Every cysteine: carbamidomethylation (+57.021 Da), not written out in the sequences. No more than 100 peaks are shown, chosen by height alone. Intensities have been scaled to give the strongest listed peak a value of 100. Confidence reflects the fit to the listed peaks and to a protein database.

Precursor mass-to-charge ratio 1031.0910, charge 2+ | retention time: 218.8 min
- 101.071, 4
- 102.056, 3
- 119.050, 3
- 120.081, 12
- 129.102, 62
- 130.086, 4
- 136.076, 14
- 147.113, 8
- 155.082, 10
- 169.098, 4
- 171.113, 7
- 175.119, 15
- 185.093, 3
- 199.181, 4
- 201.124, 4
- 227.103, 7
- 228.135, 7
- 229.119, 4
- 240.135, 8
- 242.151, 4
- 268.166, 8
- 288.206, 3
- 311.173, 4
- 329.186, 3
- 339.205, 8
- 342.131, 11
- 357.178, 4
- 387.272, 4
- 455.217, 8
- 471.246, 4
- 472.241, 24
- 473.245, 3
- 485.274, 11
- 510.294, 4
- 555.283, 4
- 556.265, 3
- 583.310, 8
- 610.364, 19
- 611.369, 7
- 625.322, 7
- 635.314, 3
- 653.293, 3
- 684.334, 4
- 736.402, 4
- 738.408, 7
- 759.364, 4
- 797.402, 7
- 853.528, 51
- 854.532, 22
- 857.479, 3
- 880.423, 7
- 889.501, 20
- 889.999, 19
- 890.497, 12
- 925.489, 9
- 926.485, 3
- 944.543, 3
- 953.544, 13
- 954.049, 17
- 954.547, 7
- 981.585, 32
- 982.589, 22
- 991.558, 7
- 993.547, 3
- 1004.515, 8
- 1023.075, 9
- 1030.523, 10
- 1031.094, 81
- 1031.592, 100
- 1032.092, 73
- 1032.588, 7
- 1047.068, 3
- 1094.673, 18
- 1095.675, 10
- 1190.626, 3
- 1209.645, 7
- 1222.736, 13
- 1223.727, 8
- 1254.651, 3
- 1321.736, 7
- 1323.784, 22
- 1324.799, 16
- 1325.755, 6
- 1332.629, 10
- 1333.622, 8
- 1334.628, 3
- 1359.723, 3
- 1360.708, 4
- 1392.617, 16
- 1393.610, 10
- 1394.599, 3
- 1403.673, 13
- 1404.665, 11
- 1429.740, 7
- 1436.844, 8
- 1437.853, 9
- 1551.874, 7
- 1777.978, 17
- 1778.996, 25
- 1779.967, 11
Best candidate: [+42.0106]-LKPEDITQIQPQQLVLR, 99%
Modified residues: acetylation on the N-terminus; Theoretical neutral mass: 2060.1630 Da; Precursor error: +2.2 ppm; Share of listed intensity explained: 58%; Bond coverage: 12 of 16; From protein: Integrin beta-1 (ITGB1, P05556); Species: Homo sapiens; Measured neutral mass: 2060.167 Da
Annotated peaks: imm. Q at 101.071, imm. E at 102.056, y1 at 175.119, y2 at 288.206, internal-IQP at 339.205, internal-PED at 342.131, y3 at 387.272, internal-PEDI at 455.217, b4 at 510.294, internal-PEDIT at 556.265, b5 at 625.322, b6 at 738.408, y7 at 853.528, y7 isotope at 854.532, y15^2+ at 889.501, y15^2+ isotope at 889.999, y15^2+ 2nd isotope at 890.497, y16-H2O^2+ at 944.543, y16^2+ at 953.544, y16^2+ isotope at 954.049, y16^2+ 2nd isotope at 954.547, y8 at 981.585, y8 isotope at 982.589, prec^2+ at 1031.094, prec^2+ isotope at 1031.592, prec^2+ 2nd isotope at 1032.092, prec^2+ 3rd isotope at 1032.588, y9 at 1094.673, y9 isotope at 1095.675, b10-H2O at 1190.626, y10 at 1222.736, y11 at 1323.784, y12 at 1436.844, y12 isotope at 1437.853, y13 at 1551.874, y15 at 1777.978, y15 isotope at 1778.996

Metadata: The biological material was derived from Homo sapiens. Experimental condition: material: cell line; strain: SKOV3IP1. Peptides were produced with trypsin as the protease. The fragments were produced by HCD.